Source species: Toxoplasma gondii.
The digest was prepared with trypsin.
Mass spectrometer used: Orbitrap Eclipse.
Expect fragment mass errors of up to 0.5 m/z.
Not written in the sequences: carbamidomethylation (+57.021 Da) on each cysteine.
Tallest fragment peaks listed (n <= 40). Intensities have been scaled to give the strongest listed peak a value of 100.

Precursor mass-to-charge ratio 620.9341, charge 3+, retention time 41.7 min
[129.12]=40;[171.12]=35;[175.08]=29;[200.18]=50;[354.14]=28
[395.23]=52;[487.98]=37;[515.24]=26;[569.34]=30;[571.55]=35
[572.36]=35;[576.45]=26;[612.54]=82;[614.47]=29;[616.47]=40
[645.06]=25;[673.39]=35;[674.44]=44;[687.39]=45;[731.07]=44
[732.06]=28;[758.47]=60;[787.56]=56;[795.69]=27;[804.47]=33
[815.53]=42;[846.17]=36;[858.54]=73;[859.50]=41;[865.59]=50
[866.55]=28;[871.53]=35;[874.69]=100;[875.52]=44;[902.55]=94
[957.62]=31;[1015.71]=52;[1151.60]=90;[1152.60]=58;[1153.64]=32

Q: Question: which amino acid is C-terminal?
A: Arginine (R).

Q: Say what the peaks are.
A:
b2: 171.12
y1: 175.08
y3: 395.23
y9 2+: 576.45
y10 2+: 645.06
y5: 673.39
y12 2+: 731.07
y13 2+: 795.69
y6: 804.47
y14 2+: 846.17
y15 2+: 874.69
y9: 1151.60
y9 isotope: 1152.60

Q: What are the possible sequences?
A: LGTEGDHPSYMYDGYR
Conf.: 0.99
Also possible: none

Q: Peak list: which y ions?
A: y1, y3, y5, y6, y9, y10, y12, y13, y14 and y15.